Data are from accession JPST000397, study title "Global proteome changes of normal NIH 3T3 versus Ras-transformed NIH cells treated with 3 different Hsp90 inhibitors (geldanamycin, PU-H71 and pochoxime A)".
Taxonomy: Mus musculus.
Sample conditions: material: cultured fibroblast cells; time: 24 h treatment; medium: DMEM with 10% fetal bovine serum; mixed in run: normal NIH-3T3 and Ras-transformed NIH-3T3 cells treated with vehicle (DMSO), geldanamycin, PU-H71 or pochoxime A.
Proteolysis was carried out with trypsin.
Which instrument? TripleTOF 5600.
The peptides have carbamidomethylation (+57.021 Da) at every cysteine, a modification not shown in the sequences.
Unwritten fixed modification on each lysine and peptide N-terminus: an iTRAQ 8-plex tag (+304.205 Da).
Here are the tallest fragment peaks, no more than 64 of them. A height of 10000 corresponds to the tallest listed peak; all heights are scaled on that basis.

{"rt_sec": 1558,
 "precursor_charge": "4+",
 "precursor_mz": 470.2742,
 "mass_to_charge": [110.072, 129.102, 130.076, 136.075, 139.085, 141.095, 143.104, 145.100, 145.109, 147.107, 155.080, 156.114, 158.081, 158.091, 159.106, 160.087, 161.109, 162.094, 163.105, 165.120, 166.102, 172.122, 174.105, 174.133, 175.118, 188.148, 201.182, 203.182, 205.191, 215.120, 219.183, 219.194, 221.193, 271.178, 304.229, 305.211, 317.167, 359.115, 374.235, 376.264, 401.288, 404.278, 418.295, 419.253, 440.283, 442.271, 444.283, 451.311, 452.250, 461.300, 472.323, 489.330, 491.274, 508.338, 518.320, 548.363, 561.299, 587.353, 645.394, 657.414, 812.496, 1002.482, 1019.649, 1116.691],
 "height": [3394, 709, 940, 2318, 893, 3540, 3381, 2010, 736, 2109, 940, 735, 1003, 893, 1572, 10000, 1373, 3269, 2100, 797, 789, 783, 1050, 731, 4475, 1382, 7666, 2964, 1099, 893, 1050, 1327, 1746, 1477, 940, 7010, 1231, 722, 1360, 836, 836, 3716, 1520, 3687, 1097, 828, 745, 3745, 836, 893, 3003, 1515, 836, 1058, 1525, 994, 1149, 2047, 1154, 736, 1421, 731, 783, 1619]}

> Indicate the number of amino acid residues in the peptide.
It contains 11 residues.

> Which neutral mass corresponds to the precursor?
The value is 1877.068 Da, the product of (m/z − 1.00728) and 4.

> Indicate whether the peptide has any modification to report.
None to report.

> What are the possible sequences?
  VNEDPKDALLR (0.99)

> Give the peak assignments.
y1-NH3+ 158.091
y1+ 175.118
y2-NH3+ 271.178
cleaved tag 305.211
y3+ 401.288
b1+ 404.278
y4+ 472.323
b2+ 518.320
y5+ 587.353
y6+ 1019.649
y7+ 1116.691

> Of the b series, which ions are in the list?
b1 and b2.

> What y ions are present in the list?
y1, y3, y4, y5, y6 and y7.